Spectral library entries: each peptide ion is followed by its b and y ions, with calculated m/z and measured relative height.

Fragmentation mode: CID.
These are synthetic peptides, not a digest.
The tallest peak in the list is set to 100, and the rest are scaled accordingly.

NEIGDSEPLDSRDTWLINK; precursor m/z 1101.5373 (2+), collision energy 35
    357.177;4 <b3>
    374.240;4 <y3>
    414.198;1 <b4>
    487.324;6 <y4>
    529.225;4 <b5>
    566.809;2 <y9(2+)>
    616.257;1 <b6>
    624.323;1 <y10(2+)>
    657.302;1 <b12(2+)>
    673.403;5 <y5>
    680.865;1 <y11(2+)>
    729.391;12 <y12(2+)>
    745.300;10 <b7>
    765.339;2 <b14(2+)>
    774.451;23 <y6>
    793.912;3 <y13(2+)>
    837.428;70 <y14(2+)>
    842.353;1 <b8>
    858.379;7 <b15(2+)>
    889.478;3 <y7>
    894.942;4 <y15(2+)>
    914.921;12 <b16(2+)>
    923.453;20 <y16(2+)>
    955.437;2 <b9>
    971.463;15 <b17(2+)>
    979.995;35 <y17(2+)>
    1028.484;7 <b18(2+)>
    1044.516;6 <y18(2+)>
    1045.579;4 <y8>
    1070.464;43 <b10>
    1132.611;100 <y9>
    1157.496;1 <b11>
    1247.638;9 <y10>
    1313.597;5 <b12>
    1360.722;2 <y11>
    1428.624;30 <b13>
    1457.775;59 <y12>
    1529.671;8 <b14>
    1586.817;4 <y13>
    1673.849;15 <y14>
    1715.751;11 <b15>
    1788.876;1 <y15>
    1828.835;28 <b16>
    1845.898;9 <y16>
    1941.919;34 <b17>
    1958.982;2 <y17>

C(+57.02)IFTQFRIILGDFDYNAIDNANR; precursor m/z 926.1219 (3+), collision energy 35
    274.122;2 <b2>
    289.162;6 <y2>
    295.138;1 <y5(2+)>
    360.199;5 <y3>
    387.199;1 <y7(2+)>
    421.190;4 <b3>
    444.220;2 <y8(2+)>
    474.242;29 <y4>
    477.237;6 <b7(2+)>
    522.238;3 <b4>
    525.752;5 <y9(2+)>
    533.779;16 <b8(2+)>
    583.265;6 <y10(2+)>
    589.269;89 <y5>
    590.321;42 <b9(2+)>
    646.863;27 <b10(2+)>
    650.297;9 <b5>
    656.799;10 <y11(2+)>
    675.374;13 <b11(2+)>
    702.353;71 <y6>
    714.313;3 <y12(2+)>
    732.887;31 <b12(2+)>
    742.824;8 <y13(2+)>
    773.390;49 <y7>
    797.365;7 <b6>
    799.366;29 <y14(2+)>
    806.421;27 <b13(2+)>
    855.908;14 <y15(2+)>
    863.935;43 <b14(2+)>
    887.433;66 <y8>
    912.450;4 <y16(2+)>
    945.466;18 <b15(2+)>
    953.466;7 <b7>
    990.500;7 <y17(2+)>
    1002.488;41 <b16(2+)>
    1038.006;100 <b17(2+)>
    1050.496;33 <y9>
    1064.035;26 <y18(2+)>
    1066.550;17 <b8>
    1094.548;68 <b18(2+)>
    1128.064;8 <y19(2+)>
    1152.062;23 <b19(2+)>
    1165.523;35 <y10>
    1178.588;13 <y20(2+)>
    1179.634;56 <b9>
    1209.083;14 <b20(2+)>
    1244.602;29 <b21(2+)>
    1252.122;53 <y21(2+)>
    1292.718;46 <b10>
    1301.623;17 <b22(2+)>
    1308.664;1 <y22(2+)>
    1312.592;14 <y11>
    1349.740;6 <b11>
    1427.619;8 <y12>
    1464.767;10 <b12>
    1484.640;26 <y13>
    1597.724;7 <y14>
    1611.835;4 <b13>
    1710.808;1 <y15>
    1726.862;2 <b14>
    1889.925;3 <b15>

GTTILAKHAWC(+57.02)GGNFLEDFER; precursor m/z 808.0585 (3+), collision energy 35
    260.124;5 <b3>
    304.162;5 <y2>
    343.216;3 <b7(2+)>
    348.153;1 <y5(2+)>
    373.208;15 <b4>
    411.745;2 <b8(2+)>
    447.264;10 <b9(2+)>
    451.230;100 <y3>
    478.230;3 <y7(2+)>
    486.292;8 <b5>
    535.251;6 <y8(2+)>
    540.303;36 <b10(2+)>
    557.329;16 <b6>
    563.762;1 <y9(2+)>
    566.257;57 <y4>
    592.273;3 <y10(2+)>
    620.319;21 <b11(2+)>
    648.830;9 <b12(2+)>
    672.288;22 <y11(2+)>
    677.340;15 <b13(2+)>
    685.424;17 <b7>
    695.299;97 <y5>
    734.362;58 <b14(2+)>
    765.328;31 <y12(2+)>
    808.384;1 <y6>
    822.483;2 <b8>
    864.438;17 <b16(2+)>
    869.376;64 <y14(2+)>
    893.520;52 <b9>
    928.959;24 <b17(2+)>
    955.452;61 <y7>
    1060.007;21 <b19(2+)>
    1069.495;35 <y8>
    1079.600;21 <b10>
    1082.026;44 <y18(2+)>
    1124.528;27 <b20(2+)>
    1126.516;41 <y9>
    1132.549;26 <y19(2+)>
    1183.538;95 <y10>
    1239.630;5 <b11>
    1296.652;2 <b12>
    1343.568;51 <y11>
    1353.673;5 <b13>
    1467.716;1 <b14>
    1529.648;10 <y12>
    1600.685;4 <y13>
    1727.869;1 <b16>
    1737.744;1 <y14>

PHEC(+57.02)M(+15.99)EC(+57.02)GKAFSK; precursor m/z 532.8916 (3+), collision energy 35
    182.584;1 <b3(2+)>
    191.110;1 <y3(2+)>
    234.145;4 <y2>
    235.119;44 <b2>
    262.600;1 <b4(2+)>
    290.676;5 <y5(2+)>
    319.187;2 <y6(2+)>
    336.117;2 <b5(2+)>
    364.162;6 <b3>
    381.213;5 <y3>
    399.202;21 <y7(2+)>
    400.639;6 <b6(2+)>
    452.250;11 <y4>
    463.724;2 <y8(2+)>
    480.654;4 <b7(2+)>
    509.165;3 <b8(2+)>
    524.192;13 <b4>
    537.241;1 <y9(2+)>
    573.212;3 <b9(2+)>
    580.345;3 <y5>
    608.731;11 <b10(2+)>
    617.257;25 <y10(2+)>
    637.367;16 <y6>
    671.228;6 <b5>
    681.778;100 <y11(2+)>
    682.265;100 <b11(2+)>
    725.781;21 <b12(2+)>
    750.307;38 <y12(2+)>
    797.397;9 <y7>
    800.270;10 <b6>
    926.440;3 <y8>
    960.301;3 <b7>
    1017.322;2 <b8>
    1073.475;1 <y9>
    1145.417;1 <b9>
    1216.454;1 <b10>
    1233.506;1 <y10>
    1362.549;1 <y11>

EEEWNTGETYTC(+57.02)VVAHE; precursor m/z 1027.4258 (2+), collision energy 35
    285.119;1 <y2>
    356.156;15 <y3>
    388.135;6 <b3>
    455.225;25 <y4>
    540.245;2 <y9(2+)>
    554.293;13 <y5>
    574.214;7 <b4>
    633.277;1 <y11(2+)>
    683.801;1 <y12(2+)>
    688.257;10 <b5>
    714.324;34 <y6>
    740.822;3 <y13(2+)>
    789.305;13 <b6>
    815.372;75 <y7>
    833.862;41 <y14(2+)>
    846.326;4 <b7>
    898.383;27 <y15(2+)>
    953.899;18 <b16(2+)>
    962.905;7 <y16(2+)>
    975.369;13 <b8>
    978.435;61 <y8>
    1076.417;8 <b9>
    1079.483;100 <y9>
    1208.525;28 <y10>
    1239.480;8 <b10>
    1265.547;98 <y11>
    1340.528;5 <b11>
    1366.594;54 <y12>
    1480.637;49 <y13>
    1500.558;2 <b12>
    1599.627;7 <b13>
    1666.717;11 <y14>
    1698.695;5 <b14>
    1769.732;2 <b15>
    1795.759;1 <y15>
    1924.802;1 <y16>

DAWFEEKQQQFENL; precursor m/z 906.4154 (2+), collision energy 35
    373.151;10 <b3>
    375.187;7 <y3>
    520.219;12 <b4>
    522.256;21 <y4>
    581.762;2 <b9(2+)>
    582.288;2 <y9(2+)>
    645.791;7 <b10(2+)>
    649.262;15 <b5>
    650.314;20 <y5>
    719.325;27 <b11(2+)>
    720.344;7 <y11(2+)>
    778.304;41 <b6>
    778.373;41 <y6>
    783.847;49 <b12(2+)>
    813.383;18 <y12(2+)>
    840.868;100 <b13(2+)>
    848.902;9 <y13(2+)>
    906.399;1 <b7>
    906.432;1 <y7>
    1034.458;43 <b8>
    1034.526;43 <y8>
    1162.516;48 <b9>
    1163.569;32 <y9>
    1290.575;69 <b10>
    1292.612;15 <y10>
    1437.643;31 <b11>
    1439.680;9 <y11>
    1566.686;27 <b12>
    1625.759;1 <y12>
    1680.729;1 <b13>

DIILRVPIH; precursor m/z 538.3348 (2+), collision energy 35
    156.077;15 <y1>
    229.118;12 <b2>
    233.145;1 <y4(2+)>
    269.161;3 <y2>
    306.197;1 <b5(2+)>
    311.195;1 <y5(2+)>
    342.202;7 <b3>
    355.732;1 <b6(2+)>
    366.214;20 <y3>
    367.737;6 <y6(2+)>
    404.258;2 <b7(2+)>
    424.279;38 <y7(2+)>
    455.286;1 <b4>
    460.800;1 <b8(2+)>
    465.282;9 <y4>
    480.821;24 <y8(2+)>
    611.388;16 <b5>
    621.383;18 <y5>
    710.456;36 <b6>
    734.467;35 <y6>
    807.509;3 <b7>
    847.551;27 <y7>
    920.593;100 <b8>
    960.635;1 <y8>

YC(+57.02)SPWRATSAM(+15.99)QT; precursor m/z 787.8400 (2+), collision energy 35
    248.124;6 <y2>
    324.101;14 <b2>
    395.159;28 <y3>
    411.133;13 <b3>
    441.211;2 <y8(2+)>
    461.205;1 <b7(2+)>
    466.197;8 <y4>
    508.186;1 <b4>
    534.251;1 <y9(2+)>
    553.229;24 <y5>
    555.245;1 <b9(2+)>
    582.777;8 <y10(2+)>
    590.764;3 <b10(2+)>
    626.293;14 <y11(2+)>
    654.276;13 <y6>
    664.282;12 <b11(2+)>
    694.265;6 <b5>
    706.308;6 <y12(2+)>
    725.313;13 <y7>
    728.311;100 <b12(2+)>
    850.366;17 <b6>
    881.415;11 <y8>
    921.404;25 <b7>
    1022.451;81 <b8>
    1067.494;3 <y9>
    1109.483;30 <b9>
    1164.547;39 <y10>
    1180.520;71 <b10>
    1251.579;37 <y11>
    1327.556;44 <b11>
    1455.614;1 <b12>

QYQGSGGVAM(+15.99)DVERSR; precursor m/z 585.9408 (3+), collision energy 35
    175.119;1 <y1>
    209.630;1 <y3(2+)>
    262.151;1 <y2>
    274.151;4 <y4(2+)>
    292.129;3 <b2>
    323.685;3 <y5(2+)>
    381.199;1 <y6(2+)>
    418.252;1 <y3>
    420.188;1 <b3>
    454.716;2 <y7(2+)>
    477.209;1 <b4>
    490.235;7 <y8(2+)>
    539.769;3 <y9(2+)>
    547.295;6 <y4>
    568.280;15 <y10(2+)>
    596.791;43 <y11(2+)>
    621.263;1 <b6>
    640.307;17 <y12(2+)>
    646.363;1 <y5>
    668.817;100 <y13(2+)>
    678.284;1 <b7>
    732.847;39 <y14(2+)>
    747.836;1 <b14(2+)>
    761.390;1 <y6>
    777.353;1 <b8>
    791.352;1 <b15(2+)>
    814.378;2 <y15(2+)>
    848.390;1 <b9>
    908.425;1 <y7>
    979.463;1 <y8>
    995.425;1 <b10>
    1192.574;1 <y11>
    1338.563;1 <b13>

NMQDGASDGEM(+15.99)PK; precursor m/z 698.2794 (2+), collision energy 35
    244.166;17 <y2>
    246.091;10 <b2>
    374.149;18 <b3>
    390.166;1 <y7(2+)>
    391.201;21 <y3>
    454.195;1 <y9(2+)>
    489.176;22 <b4>
    520.244;3 <y4>
    546.198;4 <b5>
    575.738;60 <y11(2+)>
    577.265;36 <y5>
    617.235;25 <b6>
    641.258;25 <y12(2+)>
    692.292;9 <y6>
    704.267;1 <b7>
    779.324;100 <y7>
    819.294;14 <b8>
    850.361;17 <y8>
    876.315;2 <b9>
    907.383;57 <y9>
    1005.358;15 <b10>
    1022.410;79 <y10>
    1150.468;43 <y11>
    1152.393;24 <b11>
    1249.446;1 <b12>
    1281.509;1 <y12>

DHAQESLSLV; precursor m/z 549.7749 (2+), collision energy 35
    231.170;14 <y2>
    253.093;1 <b2>
    291.119;1 <b5(2+)>
    318.202;17 <y3>
    324.130;1 <b3>
    391.177;4 <b7(2+)>
    431.286;5 <y4>
    434.693;13 <b8(2+)>
    452.189;4 <b4>
    491.235;100 <b9(2+)>
    492.261;7 <y9(2+)>
    518.318;12 <y5>
    581.231;9 <b5>
    647.361;3 <y6>
    668.263;4 <b6>
    775.420;1 <y7>
    781.348;46 <b7>
    846.457;1 <y8>
    868.380;49 <b8>
    981.464;29 <b9>
    983.516;1 <y9>

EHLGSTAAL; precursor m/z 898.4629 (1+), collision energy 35
    267.109;2 <b2>
    274.176;1 <y3>
    375.224;1 <y4>
    380.193;10 <b3>
    437.214;4 <b4>
    462.256;1 <y5>
    519.277;3 <y6>
    524.246;7 <b5>
    625.294;10 <b6>
    632.361;24 <y7>
    696.331;46 <b7>
    767.368;100 <b8>
    769.420;5 <y8>